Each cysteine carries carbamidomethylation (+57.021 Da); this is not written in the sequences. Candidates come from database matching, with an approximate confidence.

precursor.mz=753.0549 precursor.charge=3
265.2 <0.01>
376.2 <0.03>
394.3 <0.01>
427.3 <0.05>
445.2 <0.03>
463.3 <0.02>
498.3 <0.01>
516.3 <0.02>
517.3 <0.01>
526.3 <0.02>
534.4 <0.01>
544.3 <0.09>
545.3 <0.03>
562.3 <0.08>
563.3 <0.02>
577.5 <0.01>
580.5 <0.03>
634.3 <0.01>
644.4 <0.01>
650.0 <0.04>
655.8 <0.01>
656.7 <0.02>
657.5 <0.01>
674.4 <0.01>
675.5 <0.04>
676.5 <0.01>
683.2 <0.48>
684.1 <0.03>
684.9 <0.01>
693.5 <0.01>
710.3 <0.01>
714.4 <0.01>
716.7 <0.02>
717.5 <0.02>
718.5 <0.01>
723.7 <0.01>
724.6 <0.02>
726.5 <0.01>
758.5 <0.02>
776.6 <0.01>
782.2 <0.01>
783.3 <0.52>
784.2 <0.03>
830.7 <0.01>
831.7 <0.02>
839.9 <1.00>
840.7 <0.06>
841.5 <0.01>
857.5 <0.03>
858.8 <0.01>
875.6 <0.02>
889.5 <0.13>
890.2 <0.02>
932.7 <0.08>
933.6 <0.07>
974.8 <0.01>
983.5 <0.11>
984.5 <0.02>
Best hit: EYTSVITVPNGGHWGKWGIR
Certainty: high
Calculated mass: 2256.1440 Da | Mass error: -0.5 ppm | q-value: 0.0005 | Protein: Vitelline membrane outer layer protein 1 (VMO1, P41366) | Location: 24-43 | Organism: Gallus gallus | Observed mass: 2256.143 Da
What each peak is:
ion	m/z
b3-H2O	376.2
b5-H2O	562.3
b5-H2O isotope	563.3
b5	580.5
b6-H2O	675.5
b6-H2O isotope	676.5
y12++	683.2
y14++	783.3
y15++	839.9
y16++	889.5
y17++	932.7
y18++	983.5

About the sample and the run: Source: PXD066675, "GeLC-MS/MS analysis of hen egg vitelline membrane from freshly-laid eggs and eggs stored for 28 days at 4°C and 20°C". The analysed material came from Gallus gallus. Sample details: strain: Lohmann Tradition laying hens; material: egg vitelline membrane; time: 28 days storage; treatment: storage at 4 °C. The peptides come from proteins digested with trypsin. MS used: LTQ Orbitrap Velos. Low-resolution MS/MS; allow 0.5 m/z on fragment masses.